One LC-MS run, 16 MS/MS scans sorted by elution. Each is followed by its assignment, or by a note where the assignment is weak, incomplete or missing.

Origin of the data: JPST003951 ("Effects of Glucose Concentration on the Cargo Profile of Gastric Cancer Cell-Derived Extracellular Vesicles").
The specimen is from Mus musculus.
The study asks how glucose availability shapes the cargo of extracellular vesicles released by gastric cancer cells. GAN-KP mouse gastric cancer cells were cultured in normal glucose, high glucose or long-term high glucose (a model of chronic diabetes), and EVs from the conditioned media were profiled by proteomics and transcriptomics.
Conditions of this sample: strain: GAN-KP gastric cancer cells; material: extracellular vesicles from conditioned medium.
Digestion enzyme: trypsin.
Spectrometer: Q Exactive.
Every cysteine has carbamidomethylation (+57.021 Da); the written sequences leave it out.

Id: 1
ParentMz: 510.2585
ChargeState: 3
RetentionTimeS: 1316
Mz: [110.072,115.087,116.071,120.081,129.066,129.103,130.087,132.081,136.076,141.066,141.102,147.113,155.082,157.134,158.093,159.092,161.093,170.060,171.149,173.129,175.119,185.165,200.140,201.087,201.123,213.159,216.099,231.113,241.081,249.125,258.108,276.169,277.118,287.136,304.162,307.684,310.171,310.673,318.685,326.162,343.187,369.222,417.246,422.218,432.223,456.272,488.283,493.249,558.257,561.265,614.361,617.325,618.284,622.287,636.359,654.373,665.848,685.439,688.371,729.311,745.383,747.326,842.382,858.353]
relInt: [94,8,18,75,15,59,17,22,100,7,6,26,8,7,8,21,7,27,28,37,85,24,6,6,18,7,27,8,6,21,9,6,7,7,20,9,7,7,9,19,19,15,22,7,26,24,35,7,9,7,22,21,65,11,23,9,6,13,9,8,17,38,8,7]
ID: WRLPTQEGEQER
Confidence: near certain, 99%
Elemental formula: C65H101N21O22
Precursor neutral mass: 1527.754 Da
Matched peaks:
y1-NH3 158.093
imm. W 159.092
y1 175.119
y2-NH3 287.136
y2 304.162
b5-H2O++ 318.685
b2-NH3 326.162
b2 343.187
y3 432.223
b3 456.272
y4 561.265
y5 618.284
b5-H2O 636.359
b5 654.373
y6-H2O 729.311
y6 747.326
y7-NH3 858.353

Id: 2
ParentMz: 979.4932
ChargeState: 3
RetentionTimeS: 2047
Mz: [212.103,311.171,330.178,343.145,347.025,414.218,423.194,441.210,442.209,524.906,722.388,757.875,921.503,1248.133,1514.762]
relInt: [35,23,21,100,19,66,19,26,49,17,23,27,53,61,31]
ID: MPNVPNTQPAIMKPTEEHPAYTQITK
Confidence: toss-up, 60%
Runners-up: something else, toss-up, 40%
Precursor neutral mass: 2935.458 Da
Matched peaks:
int PN 212.103
int PNV 311.171
b3 343.145
a4 414.218
int PNTQ 441.210
b4 442.209
y13++ 757.875
y8 921.503
y22++ 1248.133
y13 1514.762

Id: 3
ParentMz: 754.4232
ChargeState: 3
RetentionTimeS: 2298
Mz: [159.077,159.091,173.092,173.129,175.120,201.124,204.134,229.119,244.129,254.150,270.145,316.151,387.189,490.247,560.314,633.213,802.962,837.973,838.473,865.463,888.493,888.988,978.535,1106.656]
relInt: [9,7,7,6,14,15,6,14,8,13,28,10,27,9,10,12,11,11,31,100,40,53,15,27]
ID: ASIDVTAAAQNIKLPHAGTQVR
Confidence: very likely, 90%
Elemental formula: C97H165N31O31
Precursor neutral mass: 2260.248 Da
Matched peaks:
b2 159.077
int TA 173.092
int SI-CO 173.129
y1 175.120
int SI 201.124
int ID 229.119
int TAA 244.129
b3-H2O 254.150
int SID 316.151
b4 387.189
y5 560.314
y16++ 837.973
y8 865.463
y17++ 888.493
y17++ isotope 888.988
y9 978.535
y10 1106.656

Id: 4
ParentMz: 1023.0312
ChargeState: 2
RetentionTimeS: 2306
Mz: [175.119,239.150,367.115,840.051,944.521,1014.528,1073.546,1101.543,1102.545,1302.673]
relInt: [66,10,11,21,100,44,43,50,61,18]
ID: VREVMQGATEPPSVFLER
Confidence: toss-up, 60%
Runners-up: something else, toss-up, 40%
Precursor neutral mass: 2044.048 Da
Matched peaks:
y1 175.119
b2-NH3 239.150
y8 944.521
precursor-NH3++ 1014.528
a10 1073.546
b10 1101.543
b10 isotope 1102.545
y12 1302.673

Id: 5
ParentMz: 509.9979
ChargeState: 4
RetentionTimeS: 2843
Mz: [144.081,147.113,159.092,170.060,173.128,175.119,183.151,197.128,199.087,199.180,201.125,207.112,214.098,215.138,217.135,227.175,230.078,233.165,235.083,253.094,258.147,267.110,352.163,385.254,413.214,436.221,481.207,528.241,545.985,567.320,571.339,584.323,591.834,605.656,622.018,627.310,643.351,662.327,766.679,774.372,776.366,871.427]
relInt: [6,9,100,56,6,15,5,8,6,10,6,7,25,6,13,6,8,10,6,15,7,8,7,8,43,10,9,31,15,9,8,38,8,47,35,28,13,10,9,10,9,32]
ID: WWDNLNHLSPFVDHEK
Confidence: very likely, 90%
Elemental formula: C95H129N25O26
Precursor neutral mass: 2035.962 Da
Matched peaks:
y1 147.113
imm. W 159.092
y3++ 207.112
y2-H2O 258.147
int VDH 352.163
y3 413.214
y7++ 436.221
int VDHE 481.207
y4 528.241
y5 627.310
y6 774.372
y7 871.427

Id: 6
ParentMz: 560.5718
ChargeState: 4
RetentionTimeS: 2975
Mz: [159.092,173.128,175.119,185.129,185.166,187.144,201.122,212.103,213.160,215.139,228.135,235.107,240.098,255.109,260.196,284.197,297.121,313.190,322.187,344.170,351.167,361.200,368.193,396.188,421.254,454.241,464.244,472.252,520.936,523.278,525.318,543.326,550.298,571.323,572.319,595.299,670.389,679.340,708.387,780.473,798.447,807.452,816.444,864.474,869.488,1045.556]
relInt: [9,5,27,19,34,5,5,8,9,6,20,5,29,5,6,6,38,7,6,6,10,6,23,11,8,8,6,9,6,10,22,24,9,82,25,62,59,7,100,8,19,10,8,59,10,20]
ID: DRISVVQALVLTQQYHQLK
Confidence: near certain, 99%
Elemental formula: C100H167N29O29
Precursor neutral mass: 2238.258 Da
Matched peaks:
b2-NH3 255.109
y2 260.196
int ALV 284.197
int QAL 313.190
b3-NH3 368.193
b4-H2O 454.241
y7-NH3++ 464.244
b4 472.252
y8++ 523.278
y4 525.318
a5 543.326
b5 571.323
b6 670.389
b7 798.447
y6 816.444
b8 869.488
y8 1045.556

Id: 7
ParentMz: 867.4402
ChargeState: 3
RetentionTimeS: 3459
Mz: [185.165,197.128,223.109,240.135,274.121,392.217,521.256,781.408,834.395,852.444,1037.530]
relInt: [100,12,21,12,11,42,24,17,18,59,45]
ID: VISYEEGKALAESWNAAFLESSAK
Confidence: toss-up, 60%
Runners-up: something else, toss-up, 40%
Precursor neutral mass: 2599.299 Da
Matched peaks:
a2 185.165
int SW 274.121
y4 392.217
y5 521.256
y7 781.408
y8 852.444
y10 1037.530

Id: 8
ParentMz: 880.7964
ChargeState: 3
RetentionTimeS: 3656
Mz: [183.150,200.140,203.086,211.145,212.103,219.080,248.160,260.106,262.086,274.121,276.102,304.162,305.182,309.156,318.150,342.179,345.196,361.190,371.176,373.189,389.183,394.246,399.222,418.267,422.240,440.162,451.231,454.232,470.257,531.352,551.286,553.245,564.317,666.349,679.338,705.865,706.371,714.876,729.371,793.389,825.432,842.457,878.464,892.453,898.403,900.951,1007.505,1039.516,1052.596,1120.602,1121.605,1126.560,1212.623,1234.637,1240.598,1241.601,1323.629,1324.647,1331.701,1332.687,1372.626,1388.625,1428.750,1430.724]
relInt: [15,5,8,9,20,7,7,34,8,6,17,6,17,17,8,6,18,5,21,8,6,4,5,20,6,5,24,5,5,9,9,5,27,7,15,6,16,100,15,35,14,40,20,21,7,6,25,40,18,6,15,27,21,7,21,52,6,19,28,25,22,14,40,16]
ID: VKNNLCLPICPPNIESMEILGTK
Confidence: near certain, 99%
Elemental formula: C114H194N30O35S3
Precursor neutral mass: 2639.367 Da
Matched peaks:
b2-NH3 211.145
int PN 212.103
int SM 219.080
y2 248.160
int LC 274.121
y3 305.182
int PPN 309.156
int NNL 342.179
int CLP 371.176
y4 418.267
int PPNI 422.240
int PNIE 454.232
b8++ 470.257
y5 531.352
int PPNIE 551.286
y12++ 666.349
y13-H2O++ 705.865
y13-NH3++ 706.371
y13++ 714.876
b6 729.371
b7-NH3 825.432
b7 842.457
y8 878.464
y9 1007.505
b9 1052.596
y10 1120.602
b10 1212.623
y11 1234.637
y12 1331.701
y13 1428.750

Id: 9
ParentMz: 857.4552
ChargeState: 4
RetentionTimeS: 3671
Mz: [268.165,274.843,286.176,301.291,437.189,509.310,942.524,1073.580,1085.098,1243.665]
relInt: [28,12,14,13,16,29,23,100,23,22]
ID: YKLHPSFLSAVHYEEPTIQIELRQNASQK
Confidence: toss-up, 60%
Runners-up: something else, toss-up, 40%
Precursor neutral mass: 3425.792 Da
Matched peaks:
b9 1073.580
b11 1243.665

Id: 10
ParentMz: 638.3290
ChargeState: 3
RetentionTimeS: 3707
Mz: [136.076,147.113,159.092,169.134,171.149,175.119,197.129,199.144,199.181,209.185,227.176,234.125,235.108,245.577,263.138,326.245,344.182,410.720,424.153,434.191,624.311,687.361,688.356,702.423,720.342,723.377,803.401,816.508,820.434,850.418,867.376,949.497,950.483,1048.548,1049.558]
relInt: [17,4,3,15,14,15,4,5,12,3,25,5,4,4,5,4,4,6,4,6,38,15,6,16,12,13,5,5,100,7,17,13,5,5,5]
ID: LAMQEFM(+15.99)ILPVGASSFR
Confidence: very likely, 85%
Runners-up: LAM(+15.99)QEFMILPVGASSFR, long shot, 5%
Too few site-determining ions to place the modification firmly.
Elemental formula: C86H137N21O24S2
Precursor neutral mass: 1911.965 Da
Matched peaks (best match):
int PV-CO 169.134
y1 175.119
int PV 197.129
int IL-CO 199.181
int IL 227.176
int SF 235.108
y8++ 410.720
int EFM(+15.99) 424.153
y6 624.311
b6 720.342
y7 723.377
y8-NH3 803.401
y8 820.434
b7 867.376

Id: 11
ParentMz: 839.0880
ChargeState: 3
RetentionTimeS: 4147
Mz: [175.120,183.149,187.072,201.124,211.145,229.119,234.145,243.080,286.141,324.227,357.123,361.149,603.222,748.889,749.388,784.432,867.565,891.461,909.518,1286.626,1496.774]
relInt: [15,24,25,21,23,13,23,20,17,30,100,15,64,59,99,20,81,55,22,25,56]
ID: (-17.03)-QMNYTIGEVPISFVDRVYGESK
Confidence: very likely, 90%
Elemental formula: C113H171N27O36S
Precursor neutral mass: 2514.242 Da
Matched peaks:
int PI-CO 183.149
int GE 187.072
int IS 201.124
int PI 211.145
int EV 229.119
y2 234.145
b2 243.080
int GEV 286.141
b3 357.123
b5-H2O 603.222
y13++ 748.889
y13++ isotope 749.388
y16++ 891.461
y11 1286.626
y13 1496.774

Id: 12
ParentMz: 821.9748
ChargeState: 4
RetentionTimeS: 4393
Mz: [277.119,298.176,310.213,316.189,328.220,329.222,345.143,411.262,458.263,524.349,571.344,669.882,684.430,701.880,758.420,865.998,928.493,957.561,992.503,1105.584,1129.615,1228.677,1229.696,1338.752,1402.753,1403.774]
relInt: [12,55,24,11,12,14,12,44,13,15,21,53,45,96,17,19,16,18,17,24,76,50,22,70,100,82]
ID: KVTEILTTAGDVITLTIIPTVIYEHM(+15.99)IKR
Confidence: very likely, 90%
Elemental formula: C149H254N36O44S
Precursor neutral mass: 3283.870 Da
Matched peaks:
int PTV 298.176
int LTT 316.189
b3 329.222
int TAGD 345.143
int IPTV 411.262
b4 458.263
b5 571.344
y11-CH4SO++ 669.882
b6 684.430
y11++ 701.880
y12++ 758.420
b9 957.561
y7 992.503
y8 1105.584
b11 1129.615
b12 1228.677
y11-CH4SO 1338.752
y11 1402.753

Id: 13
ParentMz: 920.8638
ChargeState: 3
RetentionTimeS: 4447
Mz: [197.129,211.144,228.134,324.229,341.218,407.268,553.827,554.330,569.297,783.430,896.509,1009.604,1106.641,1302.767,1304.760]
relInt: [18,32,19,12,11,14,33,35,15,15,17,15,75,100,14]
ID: SKGVILNISSASGMLPVPLLTIYSATK
Confidence: toss-up, 60%
Runners-up: something else, toss-up, 40%
Precursor neutral mass: 2759.570 Da
Matched peaks:
int PV 197.129
int LP 211.144
int LN 228.134
int PLL 324.229
int ILN 341.218
int LPVP 407.268
y10++ 553.827
y10++ isotope 554.330
y5 569.297
y7 783.430
y8 896.509
y9 1009.604
y10 1106.641
y12 1302.767

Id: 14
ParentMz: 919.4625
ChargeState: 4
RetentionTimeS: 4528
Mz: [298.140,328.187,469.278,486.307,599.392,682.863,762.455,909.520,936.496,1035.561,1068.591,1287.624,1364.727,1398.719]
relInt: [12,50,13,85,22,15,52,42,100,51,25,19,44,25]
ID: KKPWMTFCSSEWPVFGVGWPAEGTFYLPTIR
Confidence: toss-up, 60%
Runners-up: something else, toss-up, 40%
Precursor neutral mass: 3673.821 Da
Matched peaks:
int PAE 298.140
y4-NH3 469.278
y4 486.307
y5 599.392
y12++ 682.863
y6 762.455
y7 909.520
y12 1364.727

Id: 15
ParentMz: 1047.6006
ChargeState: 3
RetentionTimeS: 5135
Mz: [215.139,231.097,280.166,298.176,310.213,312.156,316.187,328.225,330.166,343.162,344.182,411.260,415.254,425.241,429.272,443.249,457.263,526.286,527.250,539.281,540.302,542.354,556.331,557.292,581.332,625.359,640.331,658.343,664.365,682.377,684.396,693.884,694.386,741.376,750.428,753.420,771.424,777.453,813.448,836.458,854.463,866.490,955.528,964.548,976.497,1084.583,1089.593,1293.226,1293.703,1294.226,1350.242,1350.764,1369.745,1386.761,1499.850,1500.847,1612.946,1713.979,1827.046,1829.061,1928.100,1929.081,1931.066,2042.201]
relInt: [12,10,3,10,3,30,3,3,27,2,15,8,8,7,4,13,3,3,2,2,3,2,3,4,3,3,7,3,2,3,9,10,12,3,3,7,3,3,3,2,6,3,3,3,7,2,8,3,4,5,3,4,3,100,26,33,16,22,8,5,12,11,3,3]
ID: VTEILTTAGDVITLTIIPTVIYEHMIKR
Confidence: very likely, 90%
Elemental formula: C143H242N34O42S
Precursor neutral mass: 3139.780 Da
Matched peaks:
int LT 215.139
int TE 231.097
int PTV-H2O 280.166
int PTV 298.176
int ILT-H2O 310.213
b3-H2O 312.156
int LTT 316.187
int ILT 328.225
b3 330.166
int AGDV 343.162
int TEI 344.182
int IPTV 411.260
a4 415.254
b4-H2O 425.241
int ILTT 429.272
b4 443.249
b5 556.331
y5 684.396
y11++ 693.884
y11++ isotope 694.386
y12++ 750.428
y6 813.448
y16++ 964.548
y7 976.497
y8 1089.593
y23++ 1293.226
y11-NH3 1369.745
y11 1386.761
y12 1499.850
y12 isotope 1500.847
y13 1612.946
y14 1713.979
y15 1827.046
y16 1928.100

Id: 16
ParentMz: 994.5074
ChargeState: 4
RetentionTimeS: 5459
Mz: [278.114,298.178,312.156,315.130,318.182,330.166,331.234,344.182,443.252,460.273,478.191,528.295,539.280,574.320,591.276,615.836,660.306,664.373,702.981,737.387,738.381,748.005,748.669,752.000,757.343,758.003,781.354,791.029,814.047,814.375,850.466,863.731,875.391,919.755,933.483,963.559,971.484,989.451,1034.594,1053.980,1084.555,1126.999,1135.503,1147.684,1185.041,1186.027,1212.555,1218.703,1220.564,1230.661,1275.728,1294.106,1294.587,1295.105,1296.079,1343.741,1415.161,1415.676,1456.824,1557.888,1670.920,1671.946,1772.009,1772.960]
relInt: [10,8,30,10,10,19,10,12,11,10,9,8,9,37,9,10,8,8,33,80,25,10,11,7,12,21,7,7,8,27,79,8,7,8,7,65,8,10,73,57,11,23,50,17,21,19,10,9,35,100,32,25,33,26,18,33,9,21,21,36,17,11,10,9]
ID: LM(+15.99)DDLDRNKDQEVNFQEYVAFLGALALIYNEALK
Confidence: near certain, 99%
Elemental formula: C178H276N44O57S
Precursor neutral mass: 3974.000 Da
Matched peaks:
int YN 278.114
b3-CH4SO 312.156
int NEA 315.130
int VAF 318.182
y3 331.234
y4-NH3 443.252
y4 460.273
int YNEA 478.191
y5 574.320
b17+++ 702.981
y6 737.387
b18+++ 757.343
b20+++ 814.047
y7 850.466
b7 875.391
b23+++ 919.755
y8 963.559
b8 989.451
y9 1034.594
b17++ 1053.980
b18-NH3++ 1126.999
b18++ 1135.503
y10 1147.684
b19++ 1185.041
y11 1218.703
b20++ 1220.564
y12 1275.728
b21++ 1294.106